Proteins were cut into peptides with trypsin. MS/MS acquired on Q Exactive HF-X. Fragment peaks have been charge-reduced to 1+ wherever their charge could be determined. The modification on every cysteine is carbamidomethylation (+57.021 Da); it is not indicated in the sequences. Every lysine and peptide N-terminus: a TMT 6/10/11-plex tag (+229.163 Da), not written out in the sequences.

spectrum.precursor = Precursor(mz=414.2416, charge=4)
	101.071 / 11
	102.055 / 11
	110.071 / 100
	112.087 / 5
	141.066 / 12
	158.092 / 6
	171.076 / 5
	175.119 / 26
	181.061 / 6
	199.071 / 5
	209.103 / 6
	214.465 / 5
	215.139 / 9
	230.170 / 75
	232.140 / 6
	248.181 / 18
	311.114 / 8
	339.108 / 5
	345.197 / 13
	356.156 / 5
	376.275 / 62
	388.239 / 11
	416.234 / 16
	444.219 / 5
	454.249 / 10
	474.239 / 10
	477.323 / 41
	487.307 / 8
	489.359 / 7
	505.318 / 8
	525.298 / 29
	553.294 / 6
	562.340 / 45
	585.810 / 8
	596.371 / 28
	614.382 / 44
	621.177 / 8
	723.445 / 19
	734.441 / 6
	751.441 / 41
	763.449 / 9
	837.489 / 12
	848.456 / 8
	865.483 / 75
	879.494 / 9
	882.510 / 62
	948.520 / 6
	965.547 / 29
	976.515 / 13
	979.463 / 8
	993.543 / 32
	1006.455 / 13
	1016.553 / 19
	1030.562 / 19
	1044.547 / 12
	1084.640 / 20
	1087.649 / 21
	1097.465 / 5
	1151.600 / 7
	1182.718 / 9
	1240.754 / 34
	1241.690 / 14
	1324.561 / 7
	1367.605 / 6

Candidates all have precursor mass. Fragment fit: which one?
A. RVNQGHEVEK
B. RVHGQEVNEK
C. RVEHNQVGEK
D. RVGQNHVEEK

Choice C, RVEHNQVGEK. b and y ions matched in the spectrum: 2 for A, 2 for B, 7 for C and 2 for D.

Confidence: 99%
Fragment ions: 110.071 (immonium H); 230.170 (cleaved tag); 865.483 (b5); 376.275 (y1); 562.340 (y3); 614.382 (b3); 751.441 (b4); 993.543 (b6); 965.547 (a6); 596.371 (b3-H2O); 723.445 (a4); 976.515 (b6-NH3); 837.489 (a5); 102.055 (immonium E); 101.071 (immonium Q); 848.456 (b5-NH3); 505.318 (y2); 487.307 (y2-H2O); 1151.600 (y8-H2O); 112.087 (immonium R-NH3)